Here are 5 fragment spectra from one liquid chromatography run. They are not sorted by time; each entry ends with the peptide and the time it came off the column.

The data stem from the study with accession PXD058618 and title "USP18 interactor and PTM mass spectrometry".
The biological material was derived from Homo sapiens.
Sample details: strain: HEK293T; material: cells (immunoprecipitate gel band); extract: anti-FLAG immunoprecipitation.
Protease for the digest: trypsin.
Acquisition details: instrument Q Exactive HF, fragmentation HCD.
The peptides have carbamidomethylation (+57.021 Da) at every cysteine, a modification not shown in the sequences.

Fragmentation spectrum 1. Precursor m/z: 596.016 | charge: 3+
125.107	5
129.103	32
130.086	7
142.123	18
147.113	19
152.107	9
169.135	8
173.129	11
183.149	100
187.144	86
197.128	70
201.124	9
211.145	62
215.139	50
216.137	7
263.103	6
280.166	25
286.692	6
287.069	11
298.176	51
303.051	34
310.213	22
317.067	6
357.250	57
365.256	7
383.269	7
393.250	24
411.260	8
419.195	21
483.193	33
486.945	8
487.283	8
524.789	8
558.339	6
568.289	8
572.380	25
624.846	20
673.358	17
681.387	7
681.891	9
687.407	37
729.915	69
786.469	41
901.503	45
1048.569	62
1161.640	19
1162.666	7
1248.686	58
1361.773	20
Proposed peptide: LTLPLSLFDVDSKPLK 0.99
What each peak is:
125.107	5	unassigned
129.103	32	y1-H2O
130.086	7	y1-NH3
142.123	18	unassigned
147.113	19	y1
152.107	9	unassigned
169.135	8	unassigned
173.129	11	internal LS-CO
183.149	100	internal LP-CO
187.144	86	a2
197.128	70	b2-H2O
201.124	9	internal LS
211.145	62	internal LP
215.139	50	b2
216.137	7	internal SK
263.103	6	internal FD
280.166	25	internal PLS-H2O
286.692	6	y5(2+)
287.069	11	unassigned
298.176	51	internal PLS
303.051	34	unassigned
310.213	22	b3-H2O
317.067	6	unassigned
357.250	57	y3
365.256	7	unassigned
383.269	7	unassigned
393.250	24	unassigned
411.260	8	internal LPLS
419.195	21	unassigned
483.193	33	unassigned
486.945	8	y13(3+)
487.283	8	y13(3+) iso1
524.789	8	y9(2+)
558.339	6	unassigned
568.289	8	unassigned
572.380	25	y5
624.846	20	y11(2+)
673.358	17	internal PLSLFD
681.387	7	y12(2+)
681.891	9	y12(2+) iso1
687.407	37	y6
729.915	69	y13(2+)
786.469	41	y7
901.503	45	y8
1048.569	62	y9
1161.640	19	y10
1162.666	7	unassigned
1248.686	58	y11
1361.773	20	y12
RT: 27.6 min

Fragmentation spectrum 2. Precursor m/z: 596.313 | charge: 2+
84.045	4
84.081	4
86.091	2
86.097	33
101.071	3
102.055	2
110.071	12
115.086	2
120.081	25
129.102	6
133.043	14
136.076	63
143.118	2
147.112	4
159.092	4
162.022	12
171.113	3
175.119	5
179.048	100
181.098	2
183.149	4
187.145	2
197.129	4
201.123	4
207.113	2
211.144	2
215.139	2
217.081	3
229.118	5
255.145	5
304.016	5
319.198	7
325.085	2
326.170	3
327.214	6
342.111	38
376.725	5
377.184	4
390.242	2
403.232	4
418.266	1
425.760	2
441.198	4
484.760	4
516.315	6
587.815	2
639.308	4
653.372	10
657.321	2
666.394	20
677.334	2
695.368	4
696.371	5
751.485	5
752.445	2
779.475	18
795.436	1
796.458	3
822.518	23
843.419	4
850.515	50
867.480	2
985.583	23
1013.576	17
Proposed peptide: AVRPLELAYC 0.99
What each peak is:
84.045	4	imm(E-H2O)
84.081	4	unassigned
86.091	2	unassigned
86.097	33	imm(L/I)
101.071	3	unassigned
102.055	2	imm(E)
110.071	12	unassigned
115.086	2	unassigned
120.081	25	unassigned
129.102	6	unassigned
133.043	14	imm(C(cam))
136.076	63	imm(Y)
143.118	2	a2
147.112	4	unassigned
159.092	4	unassigned
162.022	12	unassigned
171.113	3	b2
175.119	5	unassigned
179.048	100	y1
181.098	2	unassigned
183.149	4	internal PL-CO
187.145	2	unassigned
197.129	4	unassigned
201.123	4	unassigned
207.113	2	unassigned
211.144	2	internal PL
215.139	2	unassigned
217.081	3	unassigned
229.118	5	unassigned
255.145	5	unassigned
304.016	5	unassigned
319.198	7	unassigned
325.085	2	unassigned
326.170	3	unassigned
327.214	6	b3
342.111	38	y2
376.725	5	unassigned
377.184	4	unassigned
390.242	2	b7(2+)
403.232	4	unassigned
418.266	1	unassigned
425.760	2	b8(2+)
441.198	4	unassigned
484.760	4	unassigned
516.315	6	unassigned
587.815	2	unassigned
639.308	4	unassigned
653.372	10	unassigned
657.321	2	unassigned
666.394	20	b6
677.334	2	unassigned
695.368	4	unassigned
696.371	5	unassigned
751.485	5	a7
752.445	2	unassigned
779.475	18	b7
795.436	1	unassigned
796.458	3	unassigned
822.518	23	a8
843.419	4	unassigned
850.515	50	b8
867.480	2	unassigned
985.583	23	a9
1013.576	17	b9
RT: 19.7 min

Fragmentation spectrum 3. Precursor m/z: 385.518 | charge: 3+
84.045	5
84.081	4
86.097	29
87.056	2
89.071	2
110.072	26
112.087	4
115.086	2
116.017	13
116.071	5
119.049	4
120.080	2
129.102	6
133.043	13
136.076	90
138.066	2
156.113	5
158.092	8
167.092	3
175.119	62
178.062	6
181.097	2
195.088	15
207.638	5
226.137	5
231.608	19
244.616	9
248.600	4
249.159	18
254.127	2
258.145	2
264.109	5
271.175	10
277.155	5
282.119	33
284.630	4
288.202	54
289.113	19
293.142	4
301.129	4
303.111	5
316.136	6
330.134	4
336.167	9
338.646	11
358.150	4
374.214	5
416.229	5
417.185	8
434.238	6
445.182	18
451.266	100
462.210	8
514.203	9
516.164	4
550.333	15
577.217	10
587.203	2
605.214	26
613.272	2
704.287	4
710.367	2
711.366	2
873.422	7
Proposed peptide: SGHYCVYIR 0.99
What each peak is:
84.045	5	unassigned
84.081	4	unassigned
86.097	29	imm(L/I)
87.056	2	unassigned
89.071	2	unassigned
110.072	26	imm(H)
112.087	4	imm(R-NH3)
115.086	2	unassigned
116.017	13	unassigned
116.071	5	unassigned
119.049	4	unassigned
120.080	2	unassigned
129.102	6	unassigned
133.043	13	imm(C(cam))
136.076	90	imm(Y)
138.066	2	unassigned
156.113	5	unassigned
158.092	8	y1-NH3
167.092	3	internal GH-CO
175.119	62	y1
178.062	6	unassigned
181.097	2	unassigned
195.088	15	internal GH
207.638	5	unassigned
226.137	5	y3(2+)
231.608	19	unassigned
244.616	9	unassigned
248.600	4	unassigned
249.159	18	internal YI-CO
254.127	2	a3
258.145	2	unassigned
264.109	5	b3-H2O
271.175	10	y2-NH3
277.155	5	internal YI
282.119	33	b3
284.630	4	unassigned
288.202	54	y2
289.113	19	unassigned
293.142	4	unassigned
301.129	4	internal HY
303.111	5	b5(2+)
316.136	6	unassigned
330.134	4	unassigned
336.167	9	unassigned
338.646	11	unassigned
358.150	4	internal GHY
374.214	5	unassigned
416.229	5	unassigned
417.185	8	a4
434.238	6	y3-NH3
445.182	18	b4
451.266	100	y3
462.210	8	unassigned
514.203	9	unassigned
516.164	4	unassigned
550.333	15	y4
577.217	10	a5
587.203	2	b5-H2O
605.214	26	b5
613.272	2	unassigned
704.287	4	b6
710.367	2	y5
711.366	2	unassigned
873.422	7	y6
RT: 11.8 min

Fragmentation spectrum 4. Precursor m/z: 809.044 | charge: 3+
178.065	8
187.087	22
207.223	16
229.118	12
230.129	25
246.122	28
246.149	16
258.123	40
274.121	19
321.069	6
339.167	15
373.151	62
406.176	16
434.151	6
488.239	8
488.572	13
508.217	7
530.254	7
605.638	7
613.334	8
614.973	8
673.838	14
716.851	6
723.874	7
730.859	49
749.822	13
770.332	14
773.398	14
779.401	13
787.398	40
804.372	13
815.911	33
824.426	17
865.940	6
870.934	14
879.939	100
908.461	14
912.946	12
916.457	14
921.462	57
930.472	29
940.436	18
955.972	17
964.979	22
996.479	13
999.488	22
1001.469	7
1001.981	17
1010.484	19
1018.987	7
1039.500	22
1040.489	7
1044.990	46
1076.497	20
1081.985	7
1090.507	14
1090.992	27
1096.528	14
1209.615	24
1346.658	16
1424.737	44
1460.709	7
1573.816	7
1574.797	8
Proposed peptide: AWDYPHGLVGLHNIGQTCCLN 0.99
What each peak is:
178.065	8	unassigned
187.087	22	unassigned
207.223	16	unassigned
229.118	12	y2-NH3
230.129	25	a2
246.122	28	unassigned
246.149	16	y2
258.123	40	b2
274.121	19	internal CL
321.069	6	internal CC
339.167	15	unassigned
373.151	62	b3
406.176	16	y3
434.151	6	internal CCL
488.239	8	unassigned
488.572	13	unassigned
508.217	7	unassigned
530.254	7	unassigned
605.638	7	unassigned
613.334	8	unassigned
614.973	8	unassigned
673.838	14	b12(2+)
716.851	6	unassigned
723.874	7	unassigned
730.859	49	b13(2+)
749.822	13	unassigned
770.332	14	b6
773.398	14	unassigned
779.401	13	unassigned
787.398	40	b14(2+)
804.372	13	unassigned
815.911	33	b15(2+)
824.426	17	unassigned
865.940	6	unassigned
870.934	14	b16-H2O(2+)
879.939	100	b16(2+)
908.461	14	unassigned
912.946	12	unassigned
916.457	14	unassigned
921.462	57	b17-H2O(2+)
930.472	29	b17(2+)
940.436	18	b8
955.972	17	unassigned
964.979	22	unassigned
996.479	13	unassigned
999.488	22	unassigned
1001.469	7	b18-H2O(2+)
1001.981	17	b18-NH3(2+)
1010.484	19	b18(2+)
1018.987	7	unassigned
1039.500	22	b9
1040.489	7	unassigned
1044.990	46	unassigned
1076.497	20	unassigned
1081.985	7	b19-NH3(2+)
1090.507	14	b19(2+)
1090.992	27	unassigned
1096.528	14	b10
1209.615	24	b11
1346.658	16	b12
1424.737	44	unassigned
1460.709	7	b13
1573.816	7	b14
1574.797	8	unassigned
RT: 22.8 min

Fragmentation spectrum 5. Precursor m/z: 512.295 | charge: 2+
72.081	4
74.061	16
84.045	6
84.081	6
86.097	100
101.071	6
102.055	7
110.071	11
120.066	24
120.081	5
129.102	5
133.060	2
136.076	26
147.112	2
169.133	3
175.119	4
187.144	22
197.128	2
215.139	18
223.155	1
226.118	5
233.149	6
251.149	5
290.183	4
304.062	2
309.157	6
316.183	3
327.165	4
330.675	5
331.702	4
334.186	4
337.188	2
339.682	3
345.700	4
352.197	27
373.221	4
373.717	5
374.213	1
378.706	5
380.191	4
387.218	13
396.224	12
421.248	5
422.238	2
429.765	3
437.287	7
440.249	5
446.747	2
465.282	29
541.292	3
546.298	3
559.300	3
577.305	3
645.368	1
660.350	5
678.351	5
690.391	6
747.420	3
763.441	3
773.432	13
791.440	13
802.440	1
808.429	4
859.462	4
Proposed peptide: LTHLPQTLT 0.99
What each peak is:
72.081	4	unassigned
74.061	16	imm(T)
84.045	6	imm(Q-NH3)
84.081	6	unassigned
86.097	100	imm(L/I)
101.071	6	imm(Q)
102.055	7	y1-H2O
110.071	11	imm(H)
120.066	24	y1
120.081	5	unassigned
129.102	5	unassigned
133.060	2	unassigned
136.076	26	unassigned
147.112	2	unassigned
169.133	3	unassigned
175.119	4	unassigned
187.144	22	a2
197.128	2	b2-H2O
215.139	18	b2
223.155	1	internal HL-CO
226.118	5	internal PQ
233.149	6	y2
251.149	5	internal HL
290.183	4	unassigned
304.062	2	unassigned
309.157	6	internal PQT-H2O
316.183	3	y3-H2O
327.165	4	internal PQT
330.675	5	unassigned
331.702	4	unassigned
334.186	4	b3-H2O
337.188	2	b6-NH3(2+)
339.682	3	unassigned
345.700	4	b6(2+)
352.197	27	b3
373.221	4	unassigned
373.717	5	unassigned
374.213	1	unassigned
378.706	5	unassigned
380.191	4	unassigned
387.218	13	b7-H2O(2+)
396.224	12	b7(2+)
421.248	5	unassigned
422.238	2	unassigned
429.765	3	unassigned
437.287	7	a4
440.249	5	internal LPQT
446.747	2	y8-H2O(2+)
465.282	29	b4
541.292	3	y5-H2O
546.298	3	unassigned
559.300	3	unassigned
577.305	3	unassigned
645.368	1	unassigned
660.350	5	unassigned
678.351	5	unassigned
690.391	6	b6
747.420	3	unassigned
763.441	3	a7
773.432	13	b7-H2O
791.440	13	b7
802.440	1	unassigned
808.429	4	unassigned
859.462	4	unassigned
RT: 16.1 min